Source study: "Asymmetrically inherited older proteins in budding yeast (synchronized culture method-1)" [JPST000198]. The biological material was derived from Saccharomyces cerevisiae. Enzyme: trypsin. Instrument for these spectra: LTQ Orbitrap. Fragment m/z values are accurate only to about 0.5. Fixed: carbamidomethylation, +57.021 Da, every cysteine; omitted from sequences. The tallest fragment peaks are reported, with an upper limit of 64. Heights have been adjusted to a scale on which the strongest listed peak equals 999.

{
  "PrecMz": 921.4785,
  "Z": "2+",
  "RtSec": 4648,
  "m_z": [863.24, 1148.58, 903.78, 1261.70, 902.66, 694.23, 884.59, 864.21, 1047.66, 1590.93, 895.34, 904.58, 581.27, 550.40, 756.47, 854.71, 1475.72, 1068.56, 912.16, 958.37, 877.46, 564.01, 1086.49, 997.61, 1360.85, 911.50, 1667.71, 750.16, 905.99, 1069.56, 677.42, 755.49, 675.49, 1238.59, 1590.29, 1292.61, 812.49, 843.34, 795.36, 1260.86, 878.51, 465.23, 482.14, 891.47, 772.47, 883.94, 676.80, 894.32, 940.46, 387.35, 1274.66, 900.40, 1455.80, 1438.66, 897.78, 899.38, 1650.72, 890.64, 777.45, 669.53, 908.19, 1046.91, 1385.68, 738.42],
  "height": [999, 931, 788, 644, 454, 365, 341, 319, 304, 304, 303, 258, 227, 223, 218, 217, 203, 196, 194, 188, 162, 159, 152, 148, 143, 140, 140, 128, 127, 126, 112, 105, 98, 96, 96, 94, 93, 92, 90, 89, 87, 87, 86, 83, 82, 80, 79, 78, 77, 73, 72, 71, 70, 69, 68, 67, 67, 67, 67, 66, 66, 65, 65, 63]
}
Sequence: NHDDVITYQSLYIVR(+6.02), confident
Modifications: a heavy SILAC label on R15; Chemical formula: C76[13C]6H126N22O26; Calculated mass: 1840.9415 Da; Matched intensity: 42%; Bonds covered: 9 of 14; Source protein: Protein transport protein SEC24 (SEC24, P40482); Taxon: Saccharomyces cerevisiae; Precursor neutral mass: 1840.942 Da
Peak assignments:
1148.58  y9
1261.70  y10
694.23  b6
884.59  y7
1047.66  y8
1590.93  y13
581.27  b5
756.47  y6
1475.72  y12
1068.56  b9-H2O
958.37  b8
564.01  b5-NH3
1086.49  b9
1360.85  y11
677.42  b6-NH3
795.36  b7
465.23  b4-NH3
482.14  b4
940.46  b8-H2O
777.45  b7-H2O
669.53  y5